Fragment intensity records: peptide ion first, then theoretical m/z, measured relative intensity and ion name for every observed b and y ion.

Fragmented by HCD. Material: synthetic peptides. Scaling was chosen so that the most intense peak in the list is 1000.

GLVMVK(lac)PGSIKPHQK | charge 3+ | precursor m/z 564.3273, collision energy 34
m/z 147.113: 82 y1
m/z 171.113: 228 b2
m/z 270.181: 170 b3
m/z 275.171: 43 y2
m/z 412.230: 35 y3
m/z 447.761: 34 y8^2
m/z 496.288: 358 y9^2
m/z 500.290: 29 b5
m/z 509.283: 249 y4
m/z 596.346: 240 y10^2
m/z 637.378: 63 y5
m/z 645.880: 67 y11^2
m/z 711.400: 118 y12^2
m/z 760.935: 33 y13^2
m/z 837.494: 43 y7
m/z 894.516: 39 y8
m/z 991.568: 1000 y9
m/z 1191.684: 47 y10

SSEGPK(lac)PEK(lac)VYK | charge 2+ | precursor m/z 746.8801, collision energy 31
m/z 147.113: 119 y1
m/z 175.071: 94 b2
m/z 304.114: 20 b3
m/z 310.176: 147 y2
m/z 361.135: 46 b4
m/z 409.245: 64 y3
m/z 418.232: 7 y6^2
m/z 518.290: 36 y7^2
m/z 566.816: 309 y8^2
m/z 592.296: 1 b10^2
m/z 595.327: 216 y9^2
m/z 609.361: 70 y4
m/z 658.304: 27 b6
m/z 659.848: 4 y10^2
m/z 673.827: 9 b11^2
m/z 738.403: 42 y5
m/z 755.357: 4 b7
m/z 835.456: 1000 y6
m/z 884.400: 1 b8
m/z 1035.572: 63 y7
m/z 1084.516: 2 b9
m/z 1132.625: 170 y8
m/z 1183.584: 7 b10
m/z 1189.646: 159 y9
m/z 1318.689: 15 y10
m/z 1346.647: 2 b11

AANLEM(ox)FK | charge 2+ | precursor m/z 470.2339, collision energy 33
m/z 143.081: 750 b2
m/z 147.113: 1000 y1
m/z 257.124: 308 b3
m/z 294.181: 306 y2
m/z 441.217: 597 y3
m/z 570.259: 636 y4
m/z 683.343: 471 y5
m/z 797.386: 525 y6
m/z 868.423: 119 y7